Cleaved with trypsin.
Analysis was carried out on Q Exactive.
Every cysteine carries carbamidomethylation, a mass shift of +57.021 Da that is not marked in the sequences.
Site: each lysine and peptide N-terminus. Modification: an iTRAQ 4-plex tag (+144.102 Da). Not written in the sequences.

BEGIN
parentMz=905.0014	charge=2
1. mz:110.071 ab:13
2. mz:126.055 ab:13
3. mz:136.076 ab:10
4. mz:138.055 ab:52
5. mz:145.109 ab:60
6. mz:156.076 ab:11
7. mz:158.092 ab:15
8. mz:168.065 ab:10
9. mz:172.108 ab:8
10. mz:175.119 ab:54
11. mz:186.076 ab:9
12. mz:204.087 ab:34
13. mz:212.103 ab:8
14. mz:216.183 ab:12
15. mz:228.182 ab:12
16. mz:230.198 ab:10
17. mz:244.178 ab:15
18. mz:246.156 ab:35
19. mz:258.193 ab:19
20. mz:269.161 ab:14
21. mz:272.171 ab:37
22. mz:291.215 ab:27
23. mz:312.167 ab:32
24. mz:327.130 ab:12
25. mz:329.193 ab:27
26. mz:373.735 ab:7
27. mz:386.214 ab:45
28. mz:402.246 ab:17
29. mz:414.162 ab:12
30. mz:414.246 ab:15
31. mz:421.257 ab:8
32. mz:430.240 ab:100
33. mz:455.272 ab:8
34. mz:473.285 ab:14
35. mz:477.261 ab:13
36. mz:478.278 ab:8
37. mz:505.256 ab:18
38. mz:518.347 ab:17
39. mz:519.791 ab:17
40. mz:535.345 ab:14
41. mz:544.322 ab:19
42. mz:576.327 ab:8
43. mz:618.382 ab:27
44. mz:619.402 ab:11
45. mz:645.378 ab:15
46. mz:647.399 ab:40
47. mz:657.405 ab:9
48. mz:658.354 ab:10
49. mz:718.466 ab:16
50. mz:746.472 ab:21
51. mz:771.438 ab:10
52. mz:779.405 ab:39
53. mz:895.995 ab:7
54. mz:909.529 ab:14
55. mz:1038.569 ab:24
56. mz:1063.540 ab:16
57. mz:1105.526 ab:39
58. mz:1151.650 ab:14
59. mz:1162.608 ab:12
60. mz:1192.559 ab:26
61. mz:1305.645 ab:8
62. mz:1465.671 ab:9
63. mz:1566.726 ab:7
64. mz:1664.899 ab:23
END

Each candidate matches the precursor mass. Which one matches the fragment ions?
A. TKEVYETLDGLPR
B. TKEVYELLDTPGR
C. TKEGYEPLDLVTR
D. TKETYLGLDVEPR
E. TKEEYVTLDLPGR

B. Count the b and y ions that match: 13 for A, 17 for B, 5 for C, 6 for D and 10 for E.

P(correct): 99%
Interpreted peaks: y1 = 175.12 | y3 = 329.19 | y4 = 430.24 | y6 = 658.35 | y7 = 771.44 | y7^2 = 386.21 | y9 = 1063.54 | y10 = 1162.61 | b1 = 246.16 | b2 = 518.35 | b3 = 647.40 | b4 = 746.47 | b5 = 909.53 | b6 = 1038.57 | b6^2 = 519.79 | b7 = 1151.65 | b7^2 = 576.33 | y1-NH3 = 158.09 | y3-NH3 = 312.17 | a3 = 619.40 | a4 = 718.47 | precursor-H2O^2 = 896.00 | internal KE = 402.25 | Imm-Y = 136.08 | tag ion = 145.11